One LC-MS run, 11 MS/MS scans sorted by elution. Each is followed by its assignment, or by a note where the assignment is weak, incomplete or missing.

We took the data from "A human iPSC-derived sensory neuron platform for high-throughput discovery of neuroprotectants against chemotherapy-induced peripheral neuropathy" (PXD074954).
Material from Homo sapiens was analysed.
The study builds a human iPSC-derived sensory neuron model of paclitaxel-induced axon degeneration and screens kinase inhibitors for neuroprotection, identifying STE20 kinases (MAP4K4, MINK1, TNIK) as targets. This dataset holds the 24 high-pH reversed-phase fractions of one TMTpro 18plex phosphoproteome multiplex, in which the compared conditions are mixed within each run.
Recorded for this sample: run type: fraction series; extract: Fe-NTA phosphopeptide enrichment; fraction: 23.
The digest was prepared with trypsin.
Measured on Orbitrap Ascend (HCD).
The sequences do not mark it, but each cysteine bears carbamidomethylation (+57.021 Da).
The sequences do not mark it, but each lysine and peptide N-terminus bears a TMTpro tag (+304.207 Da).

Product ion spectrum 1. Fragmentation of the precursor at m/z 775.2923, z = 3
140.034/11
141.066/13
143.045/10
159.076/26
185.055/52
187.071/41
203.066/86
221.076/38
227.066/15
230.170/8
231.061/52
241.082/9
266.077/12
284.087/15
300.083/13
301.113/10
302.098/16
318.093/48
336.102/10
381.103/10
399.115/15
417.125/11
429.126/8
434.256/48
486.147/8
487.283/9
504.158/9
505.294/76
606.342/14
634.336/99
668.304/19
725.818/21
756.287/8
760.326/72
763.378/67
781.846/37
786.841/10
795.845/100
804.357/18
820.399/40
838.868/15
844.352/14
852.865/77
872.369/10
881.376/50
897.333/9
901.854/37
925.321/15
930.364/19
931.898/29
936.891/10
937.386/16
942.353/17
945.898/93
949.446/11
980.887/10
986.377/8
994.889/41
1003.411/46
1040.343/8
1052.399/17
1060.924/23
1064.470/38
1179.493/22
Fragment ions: 159.076: int(EG-CO), 187.071: int(EG), 203.066: y2-H2O, 221.076: y2, 231.061: int(DD), 284.087: int(GED-H2O), 301.113: int(NGE), 302.098: int(GED), 318.093: y3-H2O, 336.102: y3, 417.125: int(GEDD), 434.256: b1, 487.283: b2-H2O, 504.158: y5-H2O, 505.294: b2, 606.342: a3, 634.336: b3, 668.304: b9²⁺, 725.818: b10²⁺, 760.326: b11-H3PO4²⁺, 763.378: b4, 795.845: b12-H3PO4²⁺, 820.399: b5, 852.865: b13-H3PO4²⁺, 881.376: b14-H3PO4²⁺, 901.854: b13²⁺, 930.364: b14²⁺, 945.898: b15-H3PO4²⁺, 949.446: b6, 986.377: b15-NH3²⁺, 994.889: b15²⁺, 1003.411: b16-H3PO4²⁺, 1052.399: b16²⁺, 1060.924: b17-H3PO4²⁺, 1064.470: b7, 1179.493: b8
Possible sequences:
#1 EAEEGEDDRDS(ph)ANGEDDS (0.99)

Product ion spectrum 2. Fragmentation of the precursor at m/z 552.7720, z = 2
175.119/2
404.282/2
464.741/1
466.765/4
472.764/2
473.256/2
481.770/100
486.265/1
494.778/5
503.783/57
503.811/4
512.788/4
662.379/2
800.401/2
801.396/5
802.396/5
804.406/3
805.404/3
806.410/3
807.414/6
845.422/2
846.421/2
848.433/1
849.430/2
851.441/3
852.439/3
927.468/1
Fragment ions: 175.119: y1, 404.282: b1, 503.783: parent-H3PO4²⁺, 662.379: b4
Possible sequences:
#1 VSGNTS(ph)R (0.65)
#2 VSGNT(ph)SR (0.30)
The fragments leave the site open.

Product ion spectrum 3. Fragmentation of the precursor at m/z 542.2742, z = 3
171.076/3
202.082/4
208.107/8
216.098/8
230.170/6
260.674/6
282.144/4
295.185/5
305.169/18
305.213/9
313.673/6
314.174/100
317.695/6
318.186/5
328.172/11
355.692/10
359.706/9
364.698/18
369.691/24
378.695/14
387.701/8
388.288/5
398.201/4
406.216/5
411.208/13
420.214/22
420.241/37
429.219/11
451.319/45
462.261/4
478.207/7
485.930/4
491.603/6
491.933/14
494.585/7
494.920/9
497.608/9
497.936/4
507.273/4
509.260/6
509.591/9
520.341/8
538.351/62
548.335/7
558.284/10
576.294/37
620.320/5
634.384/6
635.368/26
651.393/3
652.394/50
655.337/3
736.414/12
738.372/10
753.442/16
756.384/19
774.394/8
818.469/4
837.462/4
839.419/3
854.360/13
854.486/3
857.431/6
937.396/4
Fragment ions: 202.082: int(NS), 216.098: int(TN), 260.674: y2-H2O²⁺, 305.213: cleaved tag, 317.695: y3-H2O²⁺, 318.186: y3-NH3²⁺, 420.241: b1, 451.319: y1, 507.273: b2, 520.341: y2-H2O, 538.351: y2, 576.294: b3-H3PO4, 634.384: y3-H2O, 635.368: y3-NH3, 652.394: y3, 736.414: y4-NH3, 753.442: y4, 774.394: b5-H3PO4, 837.462: y5-NH3, 854.360: b5-H2O, 854.486: y5
Possible sequences:
#1 DSS(ph)PTTNSK (0.98)

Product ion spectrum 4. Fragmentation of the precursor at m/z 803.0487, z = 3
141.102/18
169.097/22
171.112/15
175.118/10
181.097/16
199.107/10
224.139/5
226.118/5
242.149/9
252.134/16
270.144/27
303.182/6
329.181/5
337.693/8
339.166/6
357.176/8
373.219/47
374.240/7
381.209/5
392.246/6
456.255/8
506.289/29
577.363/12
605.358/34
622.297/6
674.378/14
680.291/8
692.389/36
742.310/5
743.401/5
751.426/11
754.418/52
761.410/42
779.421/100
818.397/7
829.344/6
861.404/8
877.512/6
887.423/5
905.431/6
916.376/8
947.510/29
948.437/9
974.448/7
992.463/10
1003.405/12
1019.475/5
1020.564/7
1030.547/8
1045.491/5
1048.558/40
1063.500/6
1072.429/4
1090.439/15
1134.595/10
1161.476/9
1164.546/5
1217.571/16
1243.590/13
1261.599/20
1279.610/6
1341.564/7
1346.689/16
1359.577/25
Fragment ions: 141.102: int(PA-CO), 169.097: int(PA), 171.112: int(TP-CO), 175.118: y1, 181.097: int(TP-H2O), 199.107: int(TP), 252.134: int(PAT-H2O), 270.144: int(PAT), 357.176: int(SPAT), 373.219: y3, 392.246: b1, 456.255: y4-H3PO4, 506.289: b2, 577.363: a3, 605.358: b3, 674.378: b4-H2O, 680.291: y13²⁺, 692.389: b4, 742.310: y6, 751.426: a5, 761.410: b5-H2O, 779.421: b5, 818.397: y8-H3PO4, 829.344: y7, 905.431: y9-H3PO4, 916.376: y8, 947.510: b7, 992.463: y10-H3PO4, 1003.405: y9, 1020.564: a8, 1030.547: b8-H2O, 1048.558: b8, 1063.500: y11-H3PO4, 1072.429: y10-H2O, 1090.439: y10, 1161.476: y11, 1164.546: y12-H3PO4, 1261.599: y13-H3PO4, 1341.564: y13-H2O, 1359.577: y13
Possible sequences:
#1 SNVSSPATPTASSSSSTT(ph)PTR (0.95)

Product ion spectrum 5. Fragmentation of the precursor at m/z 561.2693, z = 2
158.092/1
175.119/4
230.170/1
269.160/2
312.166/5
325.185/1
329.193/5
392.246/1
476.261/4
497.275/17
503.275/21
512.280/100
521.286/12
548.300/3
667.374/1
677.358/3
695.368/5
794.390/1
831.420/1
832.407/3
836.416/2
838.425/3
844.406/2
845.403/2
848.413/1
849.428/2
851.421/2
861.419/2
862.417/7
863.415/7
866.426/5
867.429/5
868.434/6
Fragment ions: 158.092: y1-NH3, 175.119: y1, 312.166: y3-NH3, 329.193: y3, 392.246: b1, 476.261: y4, 512.280: parent-H3PO4²⁺, 548.300: b3-H3PO4, 695.368: b4-H3PO4, 849.428: b6-H3PO4
Possible sequences:
#1 SSS(ph)FPGR (0.55)
#2 SS(ph)SFPGR (0.40)
The fragments leave the site open.

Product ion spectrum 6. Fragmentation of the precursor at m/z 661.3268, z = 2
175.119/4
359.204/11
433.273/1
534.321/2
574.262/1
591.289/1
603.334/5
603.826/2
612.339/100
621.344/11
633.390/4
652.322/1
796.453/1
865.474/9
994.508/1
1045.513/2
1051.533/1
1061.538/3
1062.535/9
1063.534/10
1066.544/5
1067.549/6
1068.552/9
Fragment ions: 175.119: y1, 359.204: y3, 433.273: b2, 534.321: b3, 591.289: y5-H3PO4, 612.339: parent-H3PO4²⁺, 633.390: b4, 652.322: parent-H2O²⁺, 796.453: b5, 865.474: b6-H3PO4
Possible sequences:
#1 GATVYS(ph)PSR (0.99)

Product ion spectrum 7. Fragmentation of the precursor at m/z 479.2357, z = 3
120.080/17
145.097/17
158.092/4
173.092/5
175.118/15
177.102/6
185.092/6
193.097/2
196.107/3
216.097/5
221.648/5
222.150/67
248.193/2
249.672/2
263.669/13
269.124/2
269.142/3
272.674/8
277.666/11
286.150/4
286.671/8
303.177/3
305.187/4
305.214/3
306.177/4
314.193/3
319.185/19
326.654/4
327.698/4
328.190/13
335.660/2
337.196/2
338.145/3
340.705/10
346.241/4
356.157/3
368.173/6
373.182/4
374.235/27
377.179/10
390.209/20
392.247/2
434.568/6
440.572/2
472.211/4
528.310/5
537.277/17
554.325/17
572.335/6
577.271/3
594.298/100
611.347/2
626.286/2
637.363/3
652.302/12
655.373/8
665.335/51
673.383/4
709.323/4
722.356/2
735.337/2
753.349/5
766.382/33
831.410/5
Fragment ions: 120.080: imm(F), 145.097: int(TA-CO), 158.092: y1-NH3, 173.092: int(TA), 175.118: y1, 216.097: int(SQ), 269.142: y4²⁺, 286.150: y2-NH3, 303.177: y2, 305.214: cleaved tag, 373.182: y3-NH3, 377.179: int(TAGF), 390.209: y3, 472.211: b1, 537.277: y4, 572.335: b3-H3PO4, 577.271: y5-NH3, 594.298: y5, 652.302: b3-H2O, 665.335: y6, 673.383: b4-H3PO4, 753.349: b4-H2O, 766.382: y7
Possible sequences:
#1 S(ph)PTTAGFSQR (0.99)

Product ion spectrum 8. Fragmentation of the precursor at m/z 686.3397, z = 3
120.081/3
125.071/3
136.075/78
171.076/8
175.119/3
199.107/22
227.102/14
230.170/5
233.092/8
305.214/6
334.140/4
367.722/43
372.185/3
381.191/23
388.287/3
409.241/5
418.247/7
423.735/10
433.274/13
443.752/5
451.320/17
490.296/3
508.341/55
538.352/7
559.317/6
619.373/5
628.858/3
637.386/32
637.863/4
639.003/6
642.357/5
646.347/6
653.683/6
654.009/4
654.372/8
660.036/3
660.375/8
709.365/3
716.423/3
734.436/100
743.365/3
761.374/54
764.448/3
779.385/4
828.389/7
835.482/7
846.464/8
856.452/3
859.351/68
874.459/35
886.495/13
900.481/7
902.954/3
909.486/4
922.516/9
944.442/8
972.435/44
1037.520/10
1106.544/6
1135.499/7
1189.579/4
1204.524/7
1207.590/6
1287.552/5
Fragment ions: 136.075: imm(Y), 199.107: int(TP), 227.102: int(PE), 305.214: cleaved tag, 367.722: y4²⁺, 409.241: y5-H2O²⁺, 418.247: y5²⁺, 433.274: b1, 451.320: y1, 490.296: b2, 508.341: y2, 559.317: b3-H3PO4, 619.373: y3-H2O, 637.386: y3, 646.347: b4-H3PO4, 653.683: parent-H3PO4³⁺, 716.423: y4-H2O, 734.436: y4, 761.374: b5-H3PO4, 835.482: y5, 859.351: b5, 874.459: b6-H3PO4, 922.516: y6, 944.442: a6, 972.435: b6, 1037.520: b7-H3PO4, 1135.499: b7, 1204.524: b8-H2O
Possible sequences:
#1 QGS(ph)SDIYSTPEGK (0.85)
#2 QGSS(ph)DIYSTPEGK (0.15)
The fragments leave the site open.

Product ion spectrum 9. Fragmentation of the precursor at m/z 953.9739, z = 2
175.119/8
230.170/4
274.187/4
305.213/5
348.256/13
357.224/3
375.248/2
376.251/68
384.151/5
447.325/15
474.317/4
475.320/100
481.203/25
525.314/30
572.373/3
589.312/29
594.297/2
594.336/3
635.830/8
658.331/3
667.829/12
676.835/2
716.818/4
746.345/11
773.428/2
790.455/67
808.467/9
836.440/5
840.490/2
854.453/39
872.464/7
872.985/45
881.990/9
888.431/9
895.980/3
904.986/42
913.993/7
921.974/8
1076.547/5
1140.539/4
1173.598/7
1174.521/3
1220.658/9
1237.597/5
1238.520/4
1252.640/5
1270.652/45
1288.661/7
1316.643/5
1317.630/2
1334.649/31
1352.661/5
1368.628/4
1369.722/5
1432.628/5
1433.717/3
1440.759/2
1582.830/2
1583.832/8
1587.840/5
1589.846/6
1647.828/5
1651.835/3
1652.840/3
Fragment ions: 175.119: y1, 274.187: y2, 305.213: cleaved tag, 348.256: a1, 357.224: y3-CH4SO, 376.251: b1, 384.151: int(PGND), 447.325: a2, 475.320: b2, 481.203: int(PPGND), 525.314: y5-CH4SO, 572.373: b3, 589.312: y5, 658.331: y6-H3PO4, 667.829: y13-H3PO4²⁺, 716.818: y13²⁺, 840.490: b6, 854.453: y8-H3PO4, 888.431: y8-CH4SO, 904.986: parent-H3PO4²⁺, 921.974: parent-CH4SO²⁺, 1140.539: y11-H3PO4, 1174.521: y11-CH4SO, 1220.658: b10-H3PO4, 1237.597: y12-H3PO4, 1238.520: y11, 1334.649: y13-H3PO4, 1368.628: y13-CH4SO, 1432.628: y13, 1433.717: y14-H3PO4
Possible sequences:
#1 AVPPGNDPVS(ph)PAM(ox)VR (0.99)

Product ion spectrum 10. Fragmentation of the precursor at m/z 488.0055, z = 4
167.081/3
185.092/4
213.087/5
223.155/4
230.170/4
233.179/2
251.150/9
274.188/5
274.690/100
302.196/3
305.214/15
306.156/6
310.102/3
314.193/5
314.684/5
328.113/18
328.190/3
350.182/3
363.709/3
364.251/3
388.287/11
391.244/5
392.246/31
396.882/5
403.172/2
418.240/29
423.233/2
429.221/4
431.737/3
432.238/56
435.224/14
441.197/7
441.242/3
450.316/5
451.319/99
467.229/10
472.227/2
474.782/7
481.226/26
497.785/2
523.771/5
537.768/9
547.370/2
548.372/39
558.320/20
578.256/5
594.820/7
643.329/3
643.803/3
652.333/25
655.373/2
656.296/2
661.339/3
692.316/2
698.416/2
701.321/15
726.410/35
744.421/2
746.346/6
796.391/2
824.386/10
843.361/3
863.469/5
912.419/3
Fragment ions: 185.092: int(PD-CO), 213.087: int(PD), 223.155: int(HL-CO), 251.150: int(HL), 274.690: y2²⁺, 305.214: cleaved tag, 306.156: int(PAH), 328.113: int(PDD), 364.251: a1, 392.246: b1, 432.238: b6-H3PO4²⁺, 441.197: int(LPDD), 451.319: y1, 481.226: b6²⁺, 537.768: b7²⁺, 548.372: y2, 558.320: b3-H3PO4, 594.820: b9-H3PO4²⁺, 643.803: b9²⁺, 652.333: b10-H3PO4²⁺, 655.373: b4-H3PO4, 656.296: b3, 692.316: b10-H2O²⁺, 701.321: b10²⁺, 726.410: b5-H3PO4, 796.391: a5, 824.386: b5, 863.469: b6-H3PO4
Possible sequences:
#1 SPS(ph)PAHLPDDPK (0.98)

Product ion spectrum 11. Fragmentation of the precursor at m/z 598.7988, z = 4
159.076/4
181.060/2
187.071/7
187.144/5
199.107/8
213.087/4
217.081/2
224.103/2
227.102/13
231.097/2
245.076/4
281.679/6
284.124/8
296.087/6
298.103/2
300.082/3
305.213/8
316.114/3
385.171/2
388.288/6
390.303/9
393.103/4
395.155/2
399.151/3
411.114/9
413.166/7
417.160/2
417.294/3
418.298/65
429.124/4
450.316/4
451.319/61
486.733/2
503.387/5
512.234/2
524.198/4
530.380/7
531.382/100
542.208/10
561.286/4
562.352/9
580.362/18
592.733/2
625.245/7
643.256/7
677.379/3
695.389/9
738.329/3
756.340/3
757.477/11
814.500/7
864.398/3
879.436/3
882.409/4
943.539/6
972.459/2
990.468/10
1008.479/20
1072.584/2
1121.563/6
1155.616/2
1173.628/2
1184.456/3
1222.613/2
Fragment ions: 159.076: int(EG-CO), 187.071: int(EG), 199.107: int(PE-CO), 213.087: int(ET-H2O), 217.081: int(DE-CO), 227.102: int(PE), 231.097: int(ET), 245.076: int(DE), 281.679: y2-H2O²⁺, 284.124: int(PEG), 298.103: int(EGE-H2O), 305.213: cleaved tag, 316.114: int(EGE), 390.303: a1, 413.166: int(PEGE), 417.160: int(GEET), 418.298: b1, 451.319: y1, 503.387: a2, 531.382: b2, 542.208: int(PEGEE), 561.286: y7-H3PO4²⁺, 562.352: y2-H2O, 580.362: y2, 643.256: int(PEGEET), 677.379: y3-H2O, 695.389: y3, 757.477: b4, 814.500: b5, 879.436: y5-H3PO4, 882.409: y13-H3PO4²⁺, 943.539: b6, 1008.479: y6-H3PO4, 1072.584: b7, 1121.563: y7-H3PO4, 1155.616: b8-H2O, 1173.628: b8, 1222.613: y8-H3PO4
Possible sequences:
#1 LLPEGEETLES(ph)DDEK (0.99)